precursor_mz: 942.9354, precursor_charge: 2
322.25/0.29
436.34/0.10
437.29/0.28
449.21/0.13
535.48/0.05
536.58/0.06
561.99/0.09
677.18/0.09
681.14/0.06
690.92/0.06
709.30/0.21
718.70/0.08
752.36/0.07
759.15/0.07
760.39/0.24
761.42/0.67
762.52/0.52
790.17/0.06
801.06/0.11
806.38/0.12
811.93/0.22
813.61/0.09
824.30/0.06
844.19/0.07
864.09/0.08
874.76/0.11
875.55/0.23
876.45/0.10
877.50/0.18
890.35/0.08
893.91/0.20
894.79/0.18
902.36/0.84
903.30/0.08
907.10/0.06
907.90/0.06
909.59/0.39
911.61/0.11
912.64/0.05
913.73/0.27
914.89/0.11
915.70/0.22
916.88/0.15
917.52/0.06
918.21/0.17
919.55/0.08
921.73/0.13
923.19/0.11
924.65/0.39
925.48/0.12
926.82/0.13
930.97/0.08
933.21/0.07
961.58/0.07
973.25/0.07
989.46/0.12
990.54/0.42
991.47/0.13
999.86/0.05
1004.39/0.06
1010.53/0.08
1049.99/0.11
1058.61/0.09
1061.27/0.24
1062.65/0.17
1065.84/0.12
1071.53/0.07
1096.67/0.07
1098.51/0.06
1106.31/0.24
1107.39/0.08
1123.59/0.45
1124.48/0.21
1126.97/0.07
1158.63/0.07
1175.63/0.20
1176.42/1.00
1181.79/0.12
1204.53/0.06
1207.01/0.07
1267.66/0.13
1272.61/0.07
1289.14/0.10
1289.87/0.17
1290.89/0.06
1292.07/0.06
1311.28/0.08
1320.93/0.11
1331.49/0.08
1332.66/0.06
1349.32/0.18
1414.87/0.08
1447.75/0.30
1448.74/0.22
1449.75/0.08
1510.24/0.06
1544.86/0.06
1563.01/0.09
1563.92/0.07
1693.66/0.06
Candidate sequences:
1. FDWFLN[+0.9840]ADNPQVN[+0.9840]FR (favoured)
2. FDWFLN[+0.9840]ADNPQ[+0.9840]VNFR (outside chance)
The peaks do not settle the modification site.
Fragment assignments (best match): 322.25 y2, 437.29 y3, 449.21 b3, 709.30 b5, 761.42 y6, 806.38 b6-18, 811.93 y13^2, 824.30 b6, 875.55 y7, 876.45 y7 13C, 877.50 b7-18, 990.54 y8, 991.47 y8 13C, 1010.53 b8, 1158.63 y10-18, 1176.42 y10, 1204.53 b10-17, 1272.61 y11-17, 1289.87 y11, 1290.89 y11 13C, 1331.49 b11-18, 1693.66 b14-17

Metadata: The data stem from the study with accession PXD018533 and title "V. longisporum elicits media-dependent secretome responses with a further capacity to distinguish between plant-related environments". In terms of species, the sample is from Verticillium longisporum. Experimental condition: strain: Vl43; material: culture supernatant (exoproteome); medium: simulated xylem medium; time: 4 days in test medium after 4 days pre-culture. Digestion protease: trypsin. Spectra from LTQ Orbitrap Velos, fragmentation method CID. The fragment scans are low resolution (about ±0.5 m/z).